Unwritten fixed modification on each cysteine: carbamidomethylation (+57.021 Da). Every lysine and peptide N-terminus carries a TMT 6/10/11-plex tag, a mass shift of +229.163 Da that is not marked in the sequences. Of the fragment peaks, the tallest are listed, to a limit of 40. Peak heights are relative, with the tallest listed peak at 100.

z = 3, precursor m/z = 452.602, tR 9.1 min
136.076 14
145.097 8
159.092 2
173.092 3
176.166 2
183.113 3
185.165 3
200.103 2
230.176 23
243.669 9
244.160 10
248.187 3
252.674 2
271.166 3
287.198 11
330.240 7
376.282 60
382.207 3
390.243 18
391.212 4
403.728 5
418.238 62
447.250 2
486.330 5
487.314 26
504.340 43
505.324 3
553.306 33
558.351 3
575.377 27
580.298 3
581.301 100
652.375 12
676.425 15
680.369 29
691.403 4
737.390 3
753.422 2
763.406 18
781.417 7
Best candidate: GMYVTAQK (high)
Modifications: only the fixed ones
Theoretical neutral mass: 1354.7685 Da
Matched intensity: 86%
Cleavages seen: 7 of 7
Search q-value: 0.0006
From protein: Glutamate/gamma-aminobutyrate antiporter (gadC, P58229)
Position in protein: 315-322
Precursor neutral mass: 1354.784 Da
Assigned peaks: b3 at 581.301, b2 at 418.238, y1 at 376.282, y2 at 504.340, a3 at 553.306, b4 at 680.369, y3 at 575.377, y2-NH3 at 487.314, b5-H2O at 763.406, a2 at 390.243, y4 at 676.425, immonium Y at 136.076, a4 at 652.375, b1 at 287.198, y2-NH3^2 at 244.160, internal-TA-CO at 145.097, b5 at 781.417, y2-H2O at 486.330, internal-TA at 173.092, y3-NH3 at 558.351, a5 at 753.422, y2^2 at 252.674

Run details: The sample derives from Escherichia coli. Enzyme: trypsin. Measured on Orbitrap Fusion (HCD).